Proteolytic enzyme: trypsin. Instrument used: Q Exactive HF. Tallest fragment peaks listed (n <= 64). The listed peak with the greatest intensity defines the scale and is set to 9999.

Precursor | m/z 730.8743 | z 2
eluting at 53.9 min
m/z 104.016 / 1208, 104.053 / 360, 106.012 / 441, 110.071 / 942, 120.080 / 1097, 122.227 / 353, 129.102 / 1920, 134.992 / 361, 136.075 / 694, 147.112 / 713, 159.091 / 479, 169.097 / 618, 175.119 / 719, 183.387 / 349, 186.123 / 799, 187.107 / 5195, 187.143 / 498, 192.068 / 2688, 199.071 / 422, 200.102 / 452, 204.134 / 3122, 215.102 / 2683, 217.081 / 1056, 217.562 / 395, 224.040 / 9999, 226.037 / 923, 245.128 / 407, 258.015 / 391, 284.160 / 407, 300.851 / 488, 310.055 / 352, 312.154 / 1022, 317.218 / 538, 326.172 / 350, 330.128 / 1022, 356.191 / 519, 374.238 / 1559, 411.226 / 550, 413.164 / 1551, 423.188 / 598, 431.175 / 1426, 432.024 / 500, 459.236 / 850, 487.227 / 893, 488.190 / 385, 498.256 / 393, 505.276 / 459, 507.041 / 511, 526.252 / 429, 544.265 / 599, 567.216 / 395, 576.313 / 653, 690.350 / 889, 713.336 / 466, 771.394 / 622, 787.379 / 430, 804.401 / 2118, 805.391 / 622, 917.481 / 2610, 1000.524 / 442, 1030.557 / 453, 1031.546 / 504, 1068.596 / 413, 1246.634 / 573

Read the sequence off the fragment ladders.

The precursor ion at m/z 730.8743 carries charge 2+, so its neutral mass is 1459.734 Da.

With water plus a proton (19.018) as the starting point, the y ladder from the C-terminus reads:
y1 147.112: +128.094 = K
y2 204.134: +57.022 = G
y3 317.218: +113.084 = L/I
y4 374.238: +57.020 = G
y5 505.276: +131.038 = M
y6 576.313: +71.037 = A
y7 690.350: +114.037 = N
y8 804.401: +114.051 = N
y9 917.481: +113.080 = L/I
y10 1030.557: +113.076 = L/I
y12 1246.634: +216.077 = a gap (could be C + L/I, or D + T, or E + S, in either order)
Difference between MH+ and the last y ion: 214.11 = a gap (could be D + V, in either order)

From a start of one proton (1.007), the b ions read from the N-terminal end:
b2 215.102: +214.095 = a gap (could be D + V, in either order)
b3 330.128: +115.026 = D
b4 431.175: +101.047 = T
b5 544.265: +113.090 = L/I
b7 771.394: +227.129 = a gap (could be A + R, or L/I + N, or Q + V, in either order)

The steps fix <gap 214.095>DTLLNNAMGLGK, where a mass stands for residues that they leave open. L = Leu or Ile.

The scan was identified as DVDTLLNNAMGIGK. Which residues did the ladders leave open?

The gap of 214.095 is DV, calculated 214.095.
Whole peptide: calculated 1459.734 Da, measured 1459.734.

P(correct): 0.99
Assigned peaks: y1 = 147.112, y2 = 204.134, y3 = 317.218, y4 = 374.238, y5 = 505.276, y6 = 576.313, y7 = 690.350, y8 = 804.401, y9 = 917.481, y10 = 1030.557, y12 = 1246.634, b2 = 215.102, b3 = 330.128, b4 = 431.175, b5 = 544.265, b7 = 771.394, y1-H2O = 129.102, y2-H2O = 186.123, y8-NH3 = 787.379, b4-H2O = 413.164, b5-H2O = 526.252, a2 = 187.107, int(DT-H2O) = 199.071, int(DT) = 217.081, Imm-M = 104.053